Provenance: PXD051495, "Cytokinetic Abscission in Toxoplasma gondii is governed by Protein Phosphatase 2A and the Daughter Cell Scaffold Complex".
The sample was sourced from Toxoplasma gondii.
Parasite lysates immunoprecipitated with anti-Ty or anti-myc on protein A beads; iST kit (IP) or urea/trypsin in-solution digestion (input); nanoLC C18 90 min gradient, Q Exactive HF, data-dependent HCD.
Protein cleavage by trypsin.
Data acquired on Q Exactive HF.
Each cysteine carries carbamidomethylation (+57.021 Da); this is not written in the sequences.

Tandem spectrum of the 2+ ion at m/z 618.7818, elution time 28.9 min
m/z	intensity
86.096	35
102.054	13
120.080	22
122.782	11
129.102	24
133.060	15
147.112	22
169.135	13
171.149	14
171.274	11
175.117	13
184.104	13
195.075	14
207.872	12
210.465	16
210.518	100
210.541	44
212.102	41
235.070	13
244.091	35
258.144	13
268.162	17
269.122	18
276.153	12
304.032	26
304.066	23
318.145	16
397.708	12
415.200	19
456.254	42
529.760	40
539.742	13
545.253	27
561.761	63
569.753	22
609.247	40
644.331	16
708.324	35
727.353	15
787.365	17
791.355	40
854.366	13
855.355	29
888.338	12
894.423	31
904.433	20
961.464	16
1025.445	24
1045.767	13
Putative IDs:
  NPGIM[Oxidation]VGM[Oxidation]EEK (near certain, 99%)
Mods: oxidation on M5 and oxidation on M8
Chemical formula: C50H85N13O19S2
Precursor error: -2.9 ppm
Bonds covered: 8 of 10
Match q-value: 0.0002
From protein: Actin (ACT1, P53476)
Position in protein: 41-51
Ions assigned: y10^2 at 561.761; b2 at 212.102; y10-CH4SO^2 at 529.760; y7-CH4SO at 791.355; y5 at 609.247; Imm-L/I at 86.096; y6 at 708.324; y7 at 855.355; y5-CH4SO at 545.253; y9 at 1025.445; y1-H2O at 129.102; y1 at 147.112; int. PGIM[Oxidation] at 415.200; b3 at 269.122; int. PGI at 268.162; y9-CH4SO at 961.464; int. GIM[Oxidation] at 318.145; b2-NH3 at 195.075; y2-H2O at 258.144; Imm-E at 102.054; y2 at 276.153